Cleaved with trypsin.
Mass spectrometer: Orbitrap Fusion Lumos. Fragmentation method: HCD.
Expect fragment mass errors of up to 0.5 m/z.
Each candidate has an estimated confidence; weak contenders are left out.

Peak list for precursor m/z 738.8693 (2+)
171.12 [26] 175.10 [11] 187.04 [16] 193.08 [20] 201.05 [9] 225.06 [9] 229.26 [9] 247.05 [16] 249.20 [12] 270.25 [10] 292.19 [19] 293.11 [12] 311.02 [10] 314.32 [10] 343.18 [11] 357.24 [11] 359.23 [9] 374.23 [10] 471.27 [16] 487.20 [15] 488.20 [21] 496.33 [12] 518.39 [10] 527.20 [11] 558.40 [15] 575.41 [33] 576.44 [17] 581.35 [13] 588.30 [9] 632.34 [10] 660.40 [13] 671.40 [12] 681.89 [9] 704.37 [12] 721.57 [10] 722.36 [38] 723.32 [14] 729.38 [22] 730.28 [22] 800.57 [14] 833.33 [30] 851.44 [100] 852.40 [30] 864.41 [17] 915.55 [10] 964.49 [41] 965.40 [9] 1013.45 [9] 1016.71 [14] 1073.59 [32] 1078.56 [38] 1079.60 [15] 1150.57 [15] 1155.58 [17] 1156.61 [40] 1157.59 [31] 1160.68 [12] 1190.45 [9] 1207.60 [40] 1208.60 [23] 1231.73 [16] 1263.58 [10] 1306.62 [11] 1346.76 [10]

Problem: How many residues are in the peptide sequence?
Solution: 13 residues in total.

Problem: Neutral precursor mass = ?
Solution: Evaluating 2 × (m/z − 1.00728) gives 1475.724 Da.

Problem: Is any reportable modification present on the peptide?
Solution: None to report.

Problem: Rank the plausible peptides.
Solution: VAVENIEFSPESR - almost certain

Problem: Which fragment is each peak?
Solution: y1 (175.10) | y4 (488.20) | y5 (575.41) | y6 (722.36) | y7 (851.44) | y8 (964.49) | y9 (1078.56) | y10 (1207.60) | y11 (1306.62) | b2 (171.12) | b3 (270.25) | y3-NH3 (374.23) | y4-NH3 (471.27) | y6-H2O (704.37) | b5-NH3 (496.33) | y6 13C (723.32) | y7 13C (852.40) | y8 13C (965.40) | y9 13C (1079.60) | y10 13C (1208.60)

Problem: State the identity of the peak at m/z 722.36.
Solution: The ion y6 accounts for m/z 722.36: the last 6 residues (FSPESR), charge 1+.

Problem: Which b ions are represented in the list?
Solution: b2 and b3.